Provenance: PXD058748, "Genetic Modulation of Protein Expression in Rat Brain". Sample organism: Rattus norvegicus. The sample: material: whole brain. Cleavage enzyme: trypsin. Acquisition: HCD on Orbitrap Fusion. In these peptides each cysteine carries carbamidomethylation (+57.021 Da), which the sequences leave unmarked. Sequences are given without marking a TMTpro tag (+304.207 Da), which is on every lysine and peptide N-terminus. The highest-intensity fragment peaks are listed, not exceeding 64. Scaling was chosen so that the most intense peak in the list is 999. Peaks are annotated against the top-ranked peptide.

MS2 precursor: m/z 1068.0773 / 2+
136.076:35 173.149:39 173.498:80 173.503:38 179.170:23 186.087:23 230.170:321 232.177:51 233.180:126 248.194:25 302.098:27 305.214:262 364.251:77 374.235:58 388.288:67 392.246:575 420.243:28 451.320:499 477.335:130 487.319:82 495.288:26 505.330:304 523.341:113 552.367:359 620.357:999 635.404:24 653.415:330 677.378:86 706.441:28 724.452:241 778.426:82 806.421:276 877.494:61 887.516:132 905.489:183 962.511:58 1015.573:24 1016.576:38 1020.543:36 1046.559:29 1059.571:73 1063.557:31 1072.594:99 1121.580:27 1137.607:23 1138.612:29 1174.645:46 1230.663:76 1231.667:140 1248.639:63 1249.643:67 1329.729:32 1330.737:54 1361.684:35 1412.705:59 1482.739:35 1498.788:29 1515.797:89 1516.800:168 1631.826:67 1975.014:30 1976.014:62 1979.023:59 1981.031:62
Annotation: {"y1": 451.320, "y2": 552.367, "y3": 653.415, "y4": 724.452, "y5": 887.516, "y6": 1015.573, "y7": 1072.594, "y9": 1230.663, "y10": 1329.729, "y12": 1515.797, "b1": 392.246, "b2": 505.330, "b3": 620.357, "b4": 677.378, "b5": 806.421, "b6": 905.489, "b7": 962.511, "b8": 1063.557, "b10": 1248.639, "b12": 1482.739, "y3-H2O": 635.404, "y4-H2O": 706.441, "b2-H2O": 487.319, "a1": 364.251, "a2": 477.335, "a5": 778.426, "a6": 877.494, "precursor-NH3++": 1059.571, "int GQ": 186.087, "int DGE": 302.098, "imm. Y": 136.076, "cleaved tag": 305.214, "b10 isotope": 1249.643}
Sequences that fit:
#1 SLDGEVGTGQYATTK	confident
PTMs: only the fixed ones
Chemical formula: C80[13C]14H153N19[15N]4O32
Calculated mass: 2134.1403 Da
Bond coverage: 14 of 14
Neutral mass: 2134.140 Da